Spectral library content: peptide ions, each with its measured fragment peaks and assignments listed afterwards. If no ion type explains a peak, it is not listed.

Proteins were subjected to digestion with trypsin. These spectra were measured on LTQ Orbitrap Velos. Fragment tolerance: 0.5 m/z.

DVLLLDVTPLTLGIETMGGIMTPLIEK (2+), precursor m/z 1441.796
1996.04,109 y_19-H2O
1939.87,54 b_19 isotope
1938.95,69 b_19
1882.76,141 b_18 isotope
1881.76,157 b_18
1825.80,142 b_17 isotope
1824.80,121 b_17
1804.73,213 y_17 isotope
1803.73,227 y_17
1703.78,177 y_16 isotope
1702.89,166 y_16
1693.77,61 b_16
1684.58,51 y_16-H2O
1590.65,766 y_15 isotope
1589.62,1000 y_15
1571.58,68 y_15-H2O
1532.52,58 y_14
1420.51,251 y_13 isotope
1419.49,313 y_13
1402.51,59 y_13-NH3
1294.68,62 b_12 isotope
1293.56,141 b_12
1291.62,119 y_12 isotope
1290.42,172 y_12
1276.52,50 b_12-H2O isotope
1275.62,287 b_12-H2O
1190.55,54 y_11 isotope
1189.45,150 y_11
1181.69,53 b_11 isotope
1180.56,56 b_11
1162.45,77 b_11-H2O
1079.32,81 b_10
1059.48,128 y_10 isotope
1058.38,454 y_10
1001.52,138 y_9
944.57,64 y_8
869.41,170 b_8
851.46,70 b_8-H2O
832.33,68 y_7 isotope
831.46,279 y_7
768.48,92 b_7
700.45,253 y_6
599.43,386 y_5
How sure: 99%